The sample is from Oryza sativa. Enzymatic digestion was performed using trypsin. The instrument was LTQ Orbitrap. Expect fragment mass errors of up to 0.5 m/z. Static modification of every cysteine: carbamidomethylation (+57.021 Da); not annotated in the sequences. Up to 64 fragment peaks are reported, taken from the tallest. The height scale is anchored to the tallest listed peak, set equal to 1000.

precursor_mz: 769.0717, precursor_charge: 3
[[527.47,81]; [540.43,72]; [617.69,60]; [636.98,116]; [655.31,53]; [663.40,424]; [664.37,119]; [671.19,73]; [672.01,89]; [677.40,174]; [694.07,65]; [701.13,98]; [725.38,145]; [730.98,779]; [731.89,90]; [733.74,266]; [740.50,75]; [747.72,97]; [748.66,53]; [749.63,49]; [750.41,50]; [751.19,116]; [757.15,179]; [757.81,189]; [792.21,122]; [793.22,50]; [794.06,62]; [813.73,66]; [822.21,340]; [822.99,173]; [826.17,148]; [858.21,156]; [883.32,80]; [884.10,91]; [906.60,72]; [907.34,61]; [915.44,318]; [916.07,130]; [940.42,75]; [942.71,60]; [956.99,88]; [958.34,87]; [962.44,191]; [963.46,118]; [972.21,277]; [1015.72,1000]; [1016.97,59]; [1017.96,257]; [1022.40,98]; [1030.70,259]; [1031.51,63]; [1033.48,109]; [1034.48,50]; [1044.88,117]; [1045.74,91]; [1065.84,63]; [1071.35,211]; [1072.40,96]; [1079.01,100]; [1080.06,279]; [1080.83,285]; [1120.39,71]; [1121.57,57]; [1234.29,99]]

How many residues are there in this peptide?
20 amino acid residues.

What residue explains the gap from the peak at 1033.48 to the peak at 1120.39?
The step is 86.91; serine (S) has residue mass 87.03 and matches it.

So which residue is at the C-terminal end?
K (lysine).

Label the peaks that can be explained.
{"y5": 655.31, "y6": 792.21, "y8": 962.44, "y9": 1033.48, "y10": 1120.39, "y11++": 617.69, "y15++": 822.21, "y18++": 1017.96, "y19+++": 730.98, "b8": 958.34, "b11++": 636.98, "b13++": 701.13, "b14++": 757.81, "b15++": 826.17, "b16++": 883.32, "b17++": 956.99, "b18++": 1030.70, "b19++": 1080.06, "b8-H2O": 940.42, "b5 or b12-H2O++": 663.40, "y6 isotope": 793.22, "y8 isotope": 963.46, "y9 isotope": 1034.48, "y10 isotope": 1121.57}

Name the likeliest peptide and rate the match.
1) DRPFFPPTINSAGLHDFFVK, probability 99%

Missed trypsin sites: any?
No site was missed.